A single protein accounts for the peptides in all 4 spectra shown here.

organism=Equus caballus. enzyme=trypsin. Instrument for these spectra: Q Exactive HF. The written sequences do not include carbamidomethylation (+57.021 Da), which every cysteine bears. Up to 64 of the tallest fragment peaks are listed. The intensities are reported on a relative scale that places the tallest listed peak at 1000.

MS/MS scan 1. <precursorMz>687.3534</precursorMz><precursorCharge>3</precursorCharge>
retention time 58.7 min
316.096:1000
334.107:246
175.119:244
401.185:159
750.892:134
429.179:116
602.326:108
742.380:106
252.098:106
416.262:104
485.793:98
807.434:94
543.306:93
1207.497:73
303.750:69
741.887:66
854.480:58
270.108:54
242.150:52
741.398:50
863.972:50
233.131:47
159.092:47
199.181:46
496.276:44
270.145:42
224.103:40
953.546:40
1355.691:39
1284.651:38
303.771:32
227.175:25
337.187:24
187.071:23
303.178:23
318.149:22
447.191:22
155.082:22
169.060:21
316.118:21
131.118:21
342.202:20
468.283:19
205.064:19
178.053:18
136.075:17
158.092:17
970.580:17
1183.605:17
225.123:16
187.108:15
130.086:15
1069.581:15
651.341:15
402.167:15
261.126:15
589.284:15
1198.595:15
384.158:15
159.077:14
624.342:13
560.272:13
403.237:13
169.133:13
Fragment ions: 175.119 y(1) +R; 303.178 y(2) +Q; 416.262 y(3) +L; 602.326 y(5) +GE; 970.580 y(8) +VLR; 485.793 y(8)²⁺; 543.306 y(9)²⁺ +D; 651.341 y(11)²⁺ +TD; 750.892 y(13)²⁺ +QA; 807.434 y(14)²⁺ +L; 863.972 y(15)²⁺ +L; 187.071 b(2) +EG; 334.107 b(3) +M[Oxidation]; 447.191 b(4) +L; 560.272 b(5) +L; 158.092 y(1)-NH3; 741.398 y(6)-NH3; 854.480 y(7)-NH3; 953.546 y(8)-NH3; 1183.605 y(10)-NH3; 1284.651 y(11)-NH3; 1355.691 y(12)-NH3; 741.887 y(13)-H2O²⁺; 742.380 y(13)-NH3²⁺; 169.060 b(2)-H2O; 270.108 b(3)-CH4SO; 316.096 b(3)-H2O; 429.179 b(4)-H2O; 496.276 b(5)-CH4SO; 159.077 a(2); 199.181 int LL-CO; 205.064 int GM[Oxidation]; 227.175 int LL; 233.131 int M[Oxidation]L-CO; 242.150 int LQ; 261.126 int M[Oxidation]L; 318.149 int GM[Oxidation]L
Suggested sequence: EGM[Oxidation]LLQATDDVLRGELQR
Confidence: high, 99%

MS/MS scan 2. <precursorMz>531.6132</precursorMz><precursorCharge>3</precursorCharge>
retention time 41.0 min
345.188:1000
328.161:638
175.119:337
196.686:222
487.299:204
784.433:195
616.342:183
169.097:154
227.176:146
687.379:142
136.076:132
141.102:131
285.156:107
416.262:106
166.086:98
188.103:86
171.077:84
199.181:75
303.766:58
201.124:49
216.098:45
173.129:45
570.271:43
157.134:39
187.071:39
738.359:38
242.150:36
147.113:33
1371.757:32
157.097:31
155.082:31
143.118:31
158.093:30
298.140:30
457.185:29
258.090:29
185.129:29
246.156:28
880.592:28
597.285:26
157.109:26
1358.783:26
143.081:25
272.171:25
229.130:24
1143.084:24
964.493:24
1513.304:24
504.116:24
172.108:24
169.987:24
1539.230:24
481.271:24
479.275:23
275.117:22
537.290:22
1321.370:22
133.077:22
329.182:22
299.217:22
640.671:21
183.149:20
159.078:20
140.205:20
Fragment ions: 175.119 y(1) +R; 246.156 y(2) +A; 416.262 y(4) +GL; 487.299 y(5) +A; 616.342 y(6) +E; 687.379 y(7) +A; 784.433 y(8) +P; 185.129 b(2) +LA; 242.150 b(3) +G; 570.271 b(6) +PCA; 738.359 b(8) +PA; 157.109 y(1)-H2O; 158.093 y(1)-NH3; 229.130 y(2)-NH3; 157.134 a(2); 298.140 int PAE
Suggested sequence: LAGPCAPAAPAEAGLAR
Confidence: high, 99%

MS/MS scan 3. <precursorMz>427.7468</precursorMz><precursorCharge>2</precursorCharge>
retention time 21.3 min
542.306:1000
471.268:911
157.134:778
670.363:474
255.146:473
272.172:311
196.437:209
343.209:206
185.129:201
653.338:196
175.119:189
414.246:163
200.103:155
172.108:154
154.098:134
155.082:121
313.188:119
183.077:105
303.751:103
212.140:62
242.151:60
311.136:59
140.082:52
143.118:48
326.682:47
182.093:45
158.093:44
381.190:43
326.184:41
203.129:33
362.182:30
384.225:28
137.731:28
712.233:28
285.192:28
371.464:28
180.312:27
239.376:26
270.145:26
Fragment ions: 175.119 y(1) +R; 272.172 y(2) +P; 343.209 y(3) +A; 414.246 y(4) +A; 471.268 y(5) +G; 542.306 y(6) +A; 670.363 y(7) +Q; 185.129 b(2) +AL; 313.188 b(3) +Q; 384.225 b(4) +A; 158.093 y(1)-NH3; 255.146 y(2)-NH3; 326.184 y(3)-NH3; 653.338 y(7)-NH3; 157.134 a(2); 285.192 a(3); 172.108 int QA-CO; 200.103 int QA; 242.151 int LQ
Suggested sequence: ALQAGAAPR
Confidence: high, 99%

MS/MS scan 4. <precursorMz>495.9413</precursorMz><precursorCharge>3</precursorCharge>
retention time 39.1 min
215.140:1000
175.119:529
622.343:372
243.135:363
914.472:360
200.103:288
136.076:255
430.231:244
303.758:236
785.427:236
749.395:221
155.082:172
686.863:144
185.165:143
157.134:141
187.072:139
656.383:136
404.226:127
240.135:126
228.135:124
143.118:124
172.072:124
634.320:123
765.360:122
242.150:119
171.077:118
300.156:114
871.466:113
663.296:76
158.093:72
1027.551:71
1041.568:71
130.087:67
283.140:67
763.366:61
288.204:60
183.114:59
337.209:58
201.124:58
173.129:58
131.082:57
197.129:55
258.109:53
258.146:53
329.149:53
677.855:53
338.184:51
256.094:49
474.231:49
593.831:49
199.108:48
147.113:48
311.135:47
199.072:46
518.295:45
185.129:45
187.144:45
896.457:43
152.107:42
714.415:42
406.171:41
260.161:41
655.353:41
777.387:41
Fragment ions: 175.119 y(1) +R; 404.226 y(3) +QT; 337.209 y(5)²⁺ +LR; 593.831 y(10)²⁺; 622.343 y(11)²⁺ +G; 686.863 y(12)²⁺ +E; 243.135 b(2) +LE; 300.156 b(3) +G; 158.093 y(1)-NH3; 656.383 y(5)-NH3; 785.427 y(6)-NH3; 914.472 y(7)-NH3; 1027.551 y(8)-NH3; 677.855 y(12)-H2O²⁺; 215.140 a(2); 157.134 int AL-CO; 185.129 int AL; 187.072 int EG; 200.103 int GAA; 258.109 int EGA; 329.149 int EGAA
Suggested sequence: LEGAALEELRQTR
Confidence: high, 99%

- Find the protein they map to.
  Pentraxin-related protein PTX3 (PTX3, A0A3Q2LN10).

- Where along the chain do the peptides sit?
  EGMLLQATDDVLRGELQR (70-87), LAGPCAPAAPAEAGLAR (99-115), LEGAALEELRQTR (134-146), ALQAGAAPR (151-159).

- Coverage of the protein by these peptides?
  15% of the sequence (57 out of 391 residues).